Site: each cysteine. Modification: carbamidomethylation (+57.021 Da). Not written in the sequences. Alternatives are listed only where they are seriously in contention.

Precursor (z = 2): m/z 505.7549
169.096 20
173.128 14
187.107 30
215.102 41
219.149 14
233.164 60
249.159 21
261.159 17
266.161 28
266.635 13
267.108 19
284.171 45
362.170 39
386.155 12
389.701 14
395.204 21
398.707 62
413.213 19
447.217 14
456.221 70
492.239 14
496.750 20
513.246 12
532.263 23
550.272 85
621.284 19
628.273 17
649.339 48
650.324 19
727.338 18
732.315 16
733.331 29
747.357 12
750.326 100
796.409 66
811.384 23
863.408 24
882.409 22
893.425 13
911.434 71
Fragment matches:
187.107 a(2)
215.102 b(2)
266.161 y(2)-H2O
266.635 y(4)-H2O²⁺
267.108 int(HE)
284.171 y(2)
362.170 b(3)
389.701 y(6)-H2O²⁺
395.204 y(3)-H2O
398.707 y(6)²⁺
413.213 y(3)
447.217 y(7)-H2O²⁺
456.221 y(7)²⁺
496.750 precursor-H2O²⁺
513.246 int(FVHE)
532.263 y(4)-H2O
550.272 y(4)
649.339 y(5)
727.338 b(6)
796.409 y(6)
893.425 y(7)-H2O
911.434 y(7)
Best hit: VDFVHEHK
Confidence: near certain
Also possible: none
Mods: none
Formula: C46H67N13O13
Theoretical neutral mass: 1009.4981 Da
Precursor mass error: -2.8 ppm
Explained intensity: 63%
Cleavages seen: 6 of 7
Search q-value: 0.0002
Precursor neutral mass: 1009.495 Da

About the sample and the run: Sampled organism(s): Saccharomyces cerevisiae. The study asks which proteins, especially retromer cargoes, accumulate in the vacuole when the retromer subunit Vps35 is missing. Vacuoles were isolated from wild-type and vps35 deletion budding yeast grown to stationary phase and compared by label-free proteomics. Experimental condition: strain: BY4741; material: isolated vacuoles; genotype: vps35 deletion; time: stationary phase. The protease used was trypsin. The spectra come from Orbitrap Eclipse, and fragmentation was by HCD.